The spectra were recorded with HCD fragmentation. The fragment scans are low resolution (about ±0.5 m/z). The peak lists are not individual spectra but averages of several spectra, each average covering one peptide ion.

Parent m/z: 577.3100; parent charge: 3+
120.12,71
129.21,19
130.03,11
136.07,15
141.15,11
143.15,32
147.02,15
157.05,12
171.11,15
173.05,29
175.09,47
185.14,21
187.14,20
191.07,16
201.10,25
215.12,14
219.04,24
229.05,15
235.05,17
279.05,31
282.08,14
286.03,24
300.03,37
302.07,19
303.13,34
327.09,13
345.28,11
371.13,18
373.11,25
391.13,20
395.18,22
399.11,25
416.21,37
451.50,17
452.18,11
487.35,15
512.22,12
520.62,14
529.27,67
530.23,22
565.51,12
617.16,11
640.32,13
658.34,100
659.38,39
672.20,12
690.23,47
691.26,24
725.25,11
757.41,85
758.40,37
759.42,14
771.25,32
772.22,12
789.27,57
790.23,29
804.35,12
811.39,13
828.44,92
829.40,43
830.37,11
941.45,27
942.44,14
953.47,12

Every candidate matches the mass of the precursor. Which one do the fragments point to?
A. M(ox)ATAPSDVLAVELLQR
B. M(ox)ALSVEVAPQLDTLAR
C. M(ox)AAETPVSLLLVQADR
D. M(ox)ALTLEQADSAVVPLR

Chosen: A (M(ox)ATAPSDVLAVELLQR).

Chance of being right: 0.99
What each peak is: 120.12 -> a1 | 157.05 -> y1-H2O | 175.09 -> y1 | 191.07 -> a2 | 219.04 -> b2 | 302.07 -> b3-H2O | 303.13 -> y2 | 373.11 -> b4-H2O | 391.13 -> b4 | 395.18 -> b8++ | 416.21 -> y3 | 452.18 -> b9++ | 487.35 -> b10++ | 529.27 -> y4 | 530.23 -> y4 M+1 | 640.32 -> y5-H2O | 658.34 -> y5 | 659.38 -> y5 M+1 | 672.20 -> b7-H2O | 690.23 -> b7 | 691.26 -> b7 M+1 | 757.41 -> y6 | 758.40 -> y6 M+1 | 771.25 -> b8-H2O | 772.22 -> b8-H2O M+1 | 789.27 -> b8 | 790.23 -> b8 M+1 | 811.39 -> y7-NH3 | 828.44 -> y7 | 829.40 -> y7 M+1 | 941.45 -> y8 | 942.44 -> y8 M+1